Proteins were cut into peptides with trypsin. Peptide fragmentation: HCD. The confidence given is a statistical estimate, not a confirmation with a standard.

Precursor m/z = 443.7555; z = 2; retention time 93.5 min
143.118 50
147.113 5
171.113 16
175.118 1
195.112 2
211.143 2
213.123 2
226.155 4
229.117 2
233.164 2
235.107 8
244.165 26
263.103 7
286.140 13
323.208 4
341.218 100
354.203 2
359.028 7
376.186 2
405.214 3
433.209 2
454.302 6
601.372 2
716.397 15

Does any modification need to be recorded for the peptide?
No.

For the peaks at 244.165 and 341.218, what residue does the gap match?
Gap 97.053: proline (P), residue mass 97.053.

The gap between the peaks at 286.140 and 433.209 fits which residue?
A difference of 147.069 is observed; it matches phenylalanine (F), residue mass 147.068.

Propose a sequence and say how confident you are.
GLDFIPPK 0.99

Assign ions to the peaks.
147.11 is y1 +K, 244.17 is y2 +P, 341.22 is y3 +P, 454.30 is y4 +I, 601.37 is y5 +F, 716.40 is y6 +D, 171.11 is b2 +GL, 286.14 is b3 +D, 433.21 is b4 +F, 226.16 is y2-H2O, 323.21 is y3-H2O, 143.12 is a2, 405.21 is a4, 195.11 is int. PP, 211.14 is int. IP, 229.12 is int. LD, 235.11 is int. DF-CO, 263.10 is int. DF, 376.19 is int. LDF

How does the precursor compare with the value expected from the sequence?
Calc. m/z 443.7553, error +0.5 ppm.

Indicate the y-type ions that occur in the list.
y1, y2, y3, y4, y5 and y6.